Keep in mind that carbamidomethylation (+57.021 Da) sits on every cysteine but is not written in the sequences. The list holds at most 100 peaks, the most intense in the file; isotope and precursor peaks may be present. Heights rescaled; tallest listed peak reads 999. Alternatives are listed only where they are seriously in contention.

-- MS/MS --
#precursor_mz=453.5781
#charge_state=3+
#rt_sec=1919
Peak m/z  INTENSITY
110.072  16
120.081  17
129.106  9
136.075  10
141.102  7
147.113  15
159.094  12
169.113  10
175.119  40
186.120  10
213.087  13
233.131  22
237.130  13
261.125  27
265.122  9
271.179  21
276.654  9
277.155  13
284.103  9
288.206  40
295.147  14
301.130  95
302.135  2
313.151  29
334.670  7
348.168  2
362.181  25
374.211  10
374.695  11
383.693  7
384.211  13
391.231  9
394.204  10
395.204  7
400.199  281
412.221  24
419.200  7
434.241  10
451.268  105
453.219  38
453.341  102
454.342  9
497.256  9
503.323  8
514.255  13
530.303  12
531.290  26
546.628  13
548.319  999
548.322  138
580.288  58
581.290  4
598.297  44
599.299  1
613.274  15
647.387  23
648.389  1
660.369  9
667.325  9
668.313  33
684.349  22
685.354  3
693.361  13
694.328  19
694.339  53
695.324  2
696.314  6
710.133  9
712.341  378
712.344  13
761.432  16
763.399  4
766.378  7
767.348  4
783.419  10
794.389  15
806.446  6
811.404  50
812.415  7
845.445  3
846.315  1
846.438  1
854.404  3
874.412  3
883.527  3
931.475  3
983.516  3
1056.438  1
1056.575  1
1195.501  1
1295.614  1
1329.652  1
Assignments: 110.072 immonium H, 136.075 immonium Y, 175.119 y1, 261.125 int PY, 271.179 y2-NH3, 277.155 int YL, 288.206 y2, 301.130 b2, 302.135 b2 isotope, 313.151 int PTN, 400.199 b3, 412.221 int VPTN, 434.241 y3-NH3, 451.268 y3, 497.256 b4, 531.290 y4-NH3, 548.319 y4, 580.288 b5-H2O, 581.290 b5-H2O isotope, 598.297 b5, 599.299 b5 isotope, 647.387 y5, 648.389 y5 isotope, 684.349 a6, 685.354 a6 isotope, 694.328 b6-H2O, 712.341 b6, 761.432 y6, 783.419 a7, 794.389 b7-NH3, 811.404 b7, 812.415 b7 isotope, 845.445 y7-NH3
Candidates:
- YHVPTNVPYLR [almost certain]
Formula: C64H95N17O16; Calculated monoisotopic mass: 1357.7143 Da; Precursor mass error: -1.3 ppm; Intensity explained: 75%; Bonds covered: 9 of 10; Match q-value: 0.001; From protein: Angiotensin-converting enzyme (A0A1Z5L0U6); Species: Ornithodoros moubata

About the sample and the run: The origin of the sample is Ornithodoros moubata. The sample: material: saliva; time: adult. The proteins had been digested by trypsin. Measurements were performed with TripleTOF 6600 as the instrument.